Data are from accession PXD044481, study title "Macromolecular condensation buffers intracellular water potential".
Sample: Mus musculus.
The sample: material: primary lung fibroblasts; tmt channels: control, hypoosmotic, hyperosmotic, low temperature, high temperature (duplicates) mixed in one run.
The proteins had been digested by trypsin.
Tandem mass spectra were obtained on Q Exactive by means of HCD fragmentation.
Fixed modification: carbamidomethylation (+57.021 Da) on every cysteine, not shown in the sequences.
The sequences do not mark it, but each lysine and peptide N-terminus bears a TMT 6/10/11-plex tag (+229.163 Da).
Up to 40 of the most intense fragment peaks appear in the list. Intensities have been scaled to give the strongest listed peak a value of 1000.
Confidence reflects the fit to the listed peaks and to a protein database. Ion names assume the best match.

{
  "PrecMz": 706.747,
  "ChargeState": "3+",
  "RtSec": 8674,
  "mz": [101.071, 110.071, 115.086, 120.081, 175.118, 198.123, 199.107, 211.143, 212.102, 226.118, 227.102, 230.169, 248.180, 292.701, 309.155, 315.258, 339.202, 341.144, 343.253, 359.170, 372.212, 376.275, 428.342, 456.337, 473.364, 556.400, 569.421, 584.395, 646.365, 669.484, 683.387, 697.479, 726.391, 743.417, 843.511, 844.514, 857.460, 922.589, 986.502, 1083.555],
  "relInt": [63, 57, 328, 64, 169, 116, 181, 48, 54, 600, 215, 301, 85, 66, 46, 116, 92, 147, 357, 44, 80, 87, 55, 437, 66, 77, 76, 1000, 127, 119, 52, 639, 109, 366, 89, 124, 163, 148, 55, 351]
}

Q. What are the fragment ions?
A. 101.071 immonium Q, 120.081 immonium F, 175.118 y1, 198.123 int(PQ-CO), 199.107 int(PE-CO), 211.143 int(IP), 212.102 int(NP), 226.118 int(PQ), 227.102 int(PE), 230.169 cleaved tag, 309.155 int(NPP), 315.258 a1, 339.202 int(QIP), 341.144 int(PEN), 343.253 b1, 359.170 int(PNF), 372.212 y6²⁺, 428.342 a2, 456.337 b2, 556.400 a3, 584.395 b3, 646.365 y5, 669.484 a4, 697.479 b4, 726.391 y6-NH3, 743.417 y6, 857.460 y7, 922.589 b6, 986.502 y8, 1083.555 y9

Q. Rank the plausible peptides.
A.
  LIQIPQLPENPPNFLR (confidence 99%)